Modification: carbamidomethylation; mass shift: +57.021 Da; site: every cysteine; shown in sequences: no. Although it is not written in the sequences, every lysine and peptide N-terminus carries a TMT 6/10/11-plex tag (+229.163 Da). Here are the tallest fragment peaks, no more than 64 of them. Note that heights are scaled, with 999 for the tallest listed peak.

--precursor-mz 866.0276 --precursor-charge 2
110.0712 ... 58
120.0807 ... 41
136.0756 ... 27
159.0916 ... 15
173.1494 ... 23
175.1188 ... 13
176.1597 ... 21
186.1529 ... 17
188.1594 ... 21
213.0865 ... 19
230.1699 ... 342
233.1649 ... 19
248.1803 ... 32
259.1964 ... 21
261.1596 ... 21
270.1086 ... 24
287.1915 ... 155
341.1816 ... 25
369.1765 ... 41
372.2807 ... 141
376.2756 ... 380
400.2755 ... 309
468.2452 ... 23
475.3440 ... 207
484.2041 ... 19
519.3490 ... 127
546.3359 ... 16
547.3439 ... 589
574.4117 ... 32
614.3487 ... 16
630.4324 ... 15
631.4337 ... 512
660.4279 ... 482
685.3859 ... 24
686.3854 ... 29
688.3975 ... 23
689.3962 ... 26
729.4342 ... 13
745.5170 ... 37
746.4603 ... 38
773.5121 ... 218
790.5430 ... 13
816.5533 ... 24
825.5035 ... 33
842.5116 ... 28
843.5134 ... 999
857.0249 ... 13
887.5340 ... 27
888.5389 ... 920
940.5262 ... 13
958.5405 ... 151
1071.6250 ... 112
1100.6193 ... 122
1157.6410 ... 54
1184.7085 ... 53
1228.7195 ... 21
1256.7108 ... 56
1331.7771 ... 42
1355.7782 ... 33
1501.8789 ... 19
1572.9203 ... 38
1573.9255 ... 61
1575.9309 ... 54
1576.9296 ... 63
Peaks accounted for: 843.5134 -> y6, 888.5389 -> b6, 547.3439 -> b3, 631.4337 -> y4, 660.4279 -> b4, 376.2756 -> y1, 230.1699 -> intact tag, 400.2755 -> b2, 773.5121 -> b5, 475.3440 -> y2, 287.1915 -> b1, 958.5405 -> y7, 372.2807 -> a2, 519.3490 -> a3, 1100.6193 -> b8, 1071.6250 -> y8, 1256.7108 -> b10, 1157.6410 -> b9, 1184.7085 -> y9, 1331.7771 -> y10, 120.0807 -> F immonium, 369.1765 -> internal PN[Deamidated]GV, 746.4603 -> y5, 745.5170 -> a5, 1355.7782 -> b11, 574.4117 -> y3, 270.1086 -> internal PN[Deamidated]G, 468.2452 -> internal PN[Deamidated]GVV, 259.1964 -> a1, 1228.7195 -> a10, 261.1596 -> internal LF, 233.1649 -> internal LF-CO, 213.0865 -> internal DP, 729.4342 -> y5-NH3, 857.0249 -> precursor-H2O²⁺, 940.5262 -> y7-H2O
Call: GLFIIDPN[Deamidated]GVVK, probability 0.99
Mods: deamidation on N8; Calculated mass: 1730.0384 Da; Precursor error: +1.3 ppm; Matched intensity: 89%; Observed mass: 1730.041 Da; Order taken from the database: none

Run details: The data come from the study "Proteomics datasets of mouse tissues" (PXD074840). This sample is of Mus musculus origin. Conditions of this sample: strain: C57BL/6N; sex: male and female mixed in TMT set. Peptides were generated by digestion with trypsin. Instrument used: Orbitrap Exploris 240. Fragmentation used: HCD.